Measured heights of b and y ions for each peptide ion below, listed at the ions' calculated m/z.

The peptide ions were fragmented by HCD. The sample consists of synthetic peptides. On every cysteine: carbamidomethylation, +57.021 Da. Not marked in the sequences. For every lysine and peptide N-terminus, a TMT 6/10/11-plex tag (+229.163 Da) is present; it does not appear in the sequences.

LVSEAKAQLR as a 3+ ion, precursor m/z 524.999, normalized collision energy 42
175.119, 100 "y1"
288.203, 11 "y2"
343.254, 70 "b1"
416.262, 5 "y3"
422.782, 3 "y5^2"
442.323, 36 "b2"
458.301, 37 "y6^2"
487.299, 16 "y4"
522.822, 5 "y7^2"
529.355, 22 "b3"
543.850, 79 "b6^2"
566.338, 30 "y8^2"
579.368, 48 "b7^2"
615.872, 52 "y9^2"
643.398, 54 "b8^2"
658.397, 33 "b4"
729.434, 13 "b5"
915.594, 5 "y6"
1044.636, 4 "y7"
1131.668, 12 "y8"
1230.737, 6 "y9"

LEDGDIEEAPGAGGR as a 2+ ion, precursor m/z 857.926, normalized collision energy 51
175.119, 37 "y1"
232.140, 7 "y2"
289.162, 8 "y3"
343.254, 30 "b1"
360.199, 6 "y4"
417.220, 5 "y5"
472.297, 19 "b2"
514.273, 23 "y6"
585.310, 16 "y7"
587.324, 32 "b3"
644.345, 10 "b4"
714.353, 6 "y8"
759.372, 100 "b5"
872.456, 8 "b6"
956.480, 6 "y10"
1001.499, 7 "b7"
1128.528, 2 "y12"
1130.542, 2 "b8"

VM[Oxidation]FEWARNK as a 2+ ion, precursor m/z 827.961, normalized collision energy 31
329.239, 100 "b1"
376.276, 45 "y1"
452.272, 36 "y5^2"
476.274, 18 "b2"
490.319, 36 "y2"
583.305, 18 "b7^2"
590.327, 18 "y7^2"
640.326, 18 "b8^2"
646.420, 9 "y3"
752.385, 36 "b4"
903.536, 82 "y5"
938.464, 9 "b5"
1032.579, 27 "y6"
1179.647, 45 "y7"
1279.646, 9 "b8"
1326.683, 36 "y8"

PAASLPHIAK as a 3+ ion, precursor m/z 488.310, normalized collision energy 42
349.232, 11 "y4^2"
376.276, 35 "y1"
397.758, 3 "y5^2"
398.260, 15 "b2"
447.313, 100 "y2"
452.266, 6 "b7^2"
469.297, 36 "b3"
556.329, 100 "b4"
560.397, 59 "y3"
669.413, 73 "b5"
697.456, 13 "y4"
766.466, 2 "b6"
794.509, 7 "y5"
903.525, 1 "b7"

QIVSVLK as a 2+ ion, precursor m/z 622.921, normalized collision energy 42
358.229, 100 "b1"
376.276, 48 "y1"
471.313, 44 "b2"
489.360, 28 "y2"
570.381, 23 "b3"
588.428, 10 "y3"
657.413, 24 "b4"
675.460, 24 "y4"
756.482, 9 "b5"
774.529, 15 "y5"
869.566, 5 "b6"
887.613, 9 "y6"

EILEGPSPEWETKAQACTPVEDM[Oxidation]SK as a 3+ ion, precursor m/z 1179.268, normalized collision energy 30
359.213, 25 "b1"
472.297, 50 "b2"
585.381, 50 "b3"
610.343, 50 "y3"
714.424, 100 "b4"
771.445, 50 "b5"
955.530, 25 "b7"
978.030, 50 "b13^2"
1013.549, 50 "b14^2"
1020.529, 25 "y14^2"
1050.534, 50 "y7"
1077.578, 75 "b15^2"
1113.096, 50 "b16^2"
1193.112, 25 "b17^2"
1243.635, 75 "b18^2"
1411.691, 50 "y21^2"
1463.731, 50 "b22^2"